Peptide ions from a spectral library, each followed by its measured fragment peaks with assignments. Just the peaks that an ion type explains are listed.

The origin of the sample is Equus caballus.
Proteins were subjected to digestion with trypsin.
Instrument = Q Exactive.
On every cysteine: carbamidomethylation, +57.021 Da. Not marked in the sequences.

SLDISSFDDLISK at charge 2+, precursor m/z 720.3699
[1239.616, 6] = y11
[1124.587, 4] = y10
[1011.501, 24] = y9
[993.488, 2] = y9-H2O
[924.466, 8] = y8
[837.439, 5] = y7
[690.367, 3] = y6
[575.339, 5] = y5
[465.163, 5] = internal-SFDD
[460.314, 8] = y4
[378.130, 8] = internal-FDD
[350.135, 3] = internal-SFD
[347.229, 10] = y3
[344.145, 6] = internal-DDL
[316.151, 65] = b3
[298.140, 7] = b3-H2O
[263.103, 3] = internal-FD
[235.108, 3] = internal-SF
[234.145, 18] = y2
[229.119, 16] = internal-LD
[201.124, 75] = b2
[183.113, 4] = b2-H2O
[175.072, 2] = internal-SS
[173.129, 100] = a2
[147.113, 7] = y1
[130.087, 3] = y1-NH3
[129.102, 11] = y1-H2O
[120.081, 12] = imm(F)
Estimated confidence: 0.99